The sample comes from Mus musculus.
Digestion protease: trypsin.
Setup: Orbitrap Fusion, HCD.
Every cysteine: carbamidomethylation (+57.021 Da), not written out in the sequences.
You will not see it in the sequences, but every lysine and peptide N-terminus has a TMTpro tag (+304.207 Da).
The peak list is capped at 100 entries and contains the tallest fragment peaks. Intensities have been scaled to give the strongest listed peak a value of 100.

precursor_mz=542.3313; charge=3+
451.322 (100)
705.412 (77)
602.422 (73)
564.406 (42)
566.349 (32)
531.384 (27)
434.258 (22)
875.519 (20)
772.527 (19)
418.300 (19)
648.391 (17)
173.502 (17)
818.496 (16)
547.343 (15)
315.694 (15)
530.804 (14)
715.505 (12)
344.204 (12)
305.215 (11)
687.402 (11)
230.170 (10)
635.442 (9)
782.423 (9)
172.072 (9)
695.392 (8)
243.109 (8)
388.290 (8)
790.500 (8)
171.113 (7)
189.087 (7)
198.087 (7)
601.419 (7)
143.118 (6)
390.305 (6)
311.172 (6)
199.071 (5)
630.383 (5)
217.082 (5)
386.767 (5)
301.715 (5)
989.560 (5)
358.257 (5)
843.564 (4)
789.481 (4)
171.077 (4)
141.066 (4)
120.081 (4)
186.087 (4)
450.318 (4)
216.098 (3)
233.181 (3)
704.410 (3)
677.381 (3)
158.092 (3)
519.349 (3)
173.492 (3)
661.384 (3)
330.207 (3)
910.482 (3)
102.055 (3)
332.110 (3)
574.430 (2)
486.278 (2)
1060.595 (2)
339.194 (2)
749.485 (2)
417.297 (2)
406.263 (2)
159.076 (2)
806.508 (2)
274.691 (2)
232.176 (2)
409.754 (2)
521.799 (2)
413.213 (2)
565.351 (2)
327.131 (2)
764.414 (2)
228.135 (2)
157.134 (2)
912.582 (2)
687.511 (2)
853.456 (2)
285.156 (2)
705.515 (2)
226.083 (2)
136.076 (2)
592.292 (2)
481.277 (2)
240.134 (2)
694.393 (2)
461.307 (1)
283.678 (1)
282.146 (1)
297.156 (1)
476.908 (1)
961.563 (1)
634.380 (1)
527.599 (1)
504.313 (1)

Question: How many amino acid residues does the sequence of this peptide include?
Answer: Residue count: 10.

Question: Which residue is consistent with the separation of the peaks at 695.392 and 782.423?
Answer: The distance between the peaks is 87.031, which fits the residue mass of serine (S), 87.032.

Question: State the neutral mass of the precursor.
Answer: The m/z less the proton mass (1.00728), all multiplied by 3, is 1623.972 Da.

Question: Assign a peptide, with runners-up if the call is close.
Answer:
1) ILAIGASEDK, 99%

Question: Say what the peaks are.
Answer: 102.055 immonium E, 198.087 GAS-H2O internal, 216.098 GAS internal, 283.678 y2^2, 305.215 cleaved tag, 332.110 SED internal, 339.194 y3-H2O^2, 390.305 a1, 418.300 b1, 451.322 y1, 531.384 b2, 566.349 y2, 574.430 a3, 602.422 b3, 677.381 y3-H2O, 687.511 a4, 695.392 y3, 715.505 b4, 764.414 y4-H2O, 772.527 b5, 782.423 y4, 843.564 b6, 853.456 y5, 910.482 y6, 912.582 b7-H2O

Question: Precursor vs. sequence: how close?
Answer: With a calculated m/z of 542.3304, the error comes to +1.7 ppm.

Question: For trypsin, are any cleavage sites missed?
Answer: It has none.